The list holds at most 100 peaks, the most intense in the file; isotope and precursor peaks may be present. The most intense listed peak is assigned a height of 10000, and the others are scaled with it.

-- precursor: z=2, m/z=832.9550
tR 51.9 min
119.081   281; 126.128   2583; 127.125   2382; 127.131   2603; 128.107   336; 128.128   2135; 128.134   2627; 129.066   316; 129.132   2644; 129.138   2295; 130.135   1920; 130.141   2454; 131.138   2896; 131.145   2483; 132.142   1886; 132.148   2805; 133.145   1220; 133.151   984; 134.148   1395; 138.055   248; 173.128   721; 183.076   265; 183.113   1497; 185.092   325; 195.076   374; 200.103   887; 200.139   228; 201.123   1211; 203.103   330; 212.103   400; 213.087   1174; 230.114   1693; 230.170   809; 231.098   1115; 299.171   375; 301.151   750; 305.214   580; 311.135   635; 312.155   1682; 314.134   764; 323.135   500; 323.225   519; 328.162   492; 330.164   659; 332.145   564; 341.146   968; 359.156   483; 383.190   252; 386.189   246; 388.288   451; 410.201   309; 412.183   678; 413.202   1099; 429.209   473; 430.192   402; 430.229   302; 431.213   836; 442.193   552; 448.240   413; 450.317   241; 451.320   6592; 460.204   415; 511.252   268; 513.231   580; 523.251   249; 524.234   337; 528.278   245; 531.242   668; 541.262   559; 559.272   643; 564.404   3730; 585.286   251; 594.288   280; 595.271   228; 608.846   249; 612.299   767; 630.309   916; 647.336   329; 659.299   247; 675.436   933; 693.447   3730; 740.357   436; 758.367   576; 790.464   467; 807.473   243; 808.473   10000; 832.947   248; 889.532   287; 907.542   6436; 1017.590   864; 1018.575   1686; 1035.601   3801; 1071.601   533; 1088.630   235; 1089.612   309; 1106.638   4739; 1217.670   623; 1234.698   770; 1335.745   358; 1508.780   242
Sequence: VTETQAQVDELK(+304.21)
How sure: 99%
Modifications: a TMTpro tag on K12
Calculated monoisotopic mass: 1663.8953 Da
Precursor mass error: +0.1 ppm
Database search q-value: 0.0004
Precursor neutral mass: 1663.895 Da
Peak annotations: tag reporter (126.13); tag reporter (127.13); tag reporter (127.13); tag reporter (128.13); tag reporter (128.13); tag reporter (129.13); tag reporter (129.14); tag reporter (130.14); tag reporter (130.14); tag reporter (131.14); tag reporter (131.15); tag reporter (132.14); tag reporter (132.15); tag reporter (133.15); tag reporter (133.15); tag reporter (134.15); a2 (173.13); b2-H2O (183.11); internal QA (200.10); b2 (201.12); internal TE-CO (203.10); internal TQ-H2O (212.10); internal TE-H2O (213.09); internal TQ (230.11); internal TE (231.10); internal AQV (299.17); internal TQA (301.15); tag ion (305.21); b3-H2O (312.16); internal TET-H2O (314.13); internal QAQ (328.16); b3 (330.16); internal TET (332.15); internal ETQ-H2O (341.15); internal ETQ (359.16); b4-H2O (413.20); internal TQAQ (429.21); internal ETQA (430.19); b4 (431.21); y1 (451.32); internal TETQ (460.20); b5-H2O (541.26); b5 (559.27); y2 (564.40); y8-H2O^2+ (608.85); b6-H2O (612.30); b6 (630.31); y3-H2O (675.44); y3 (693.45); b7-H2O (740.36); b7 (758.37); y4-H2O (790.46); y4 (808.47); y5-H2O (889.53); y5 (907.54); y6-H2O (1017.59); y6-NH3 (1018.58); y6 (1035.60); y7-H2O (1088.63); y7-NH3 (1089.61); y7 (1106.64); y8-NH3 (1217.67); y8 (1234.70); y9 (1335.75)

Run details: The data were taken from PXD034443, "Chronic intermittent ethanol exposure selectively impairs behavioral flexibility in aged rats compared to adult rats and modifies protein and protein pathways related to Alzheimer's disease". The biological material was derived from Rattus norvegicus. Sample conditions: material: hippocampus; time: young adult (8 weeks old at start); tmt mix: ethanol gavage and water gavage rats; fraction: 5. Protease for the digest: trypsin. Note that the instrument was Q Exactive HF.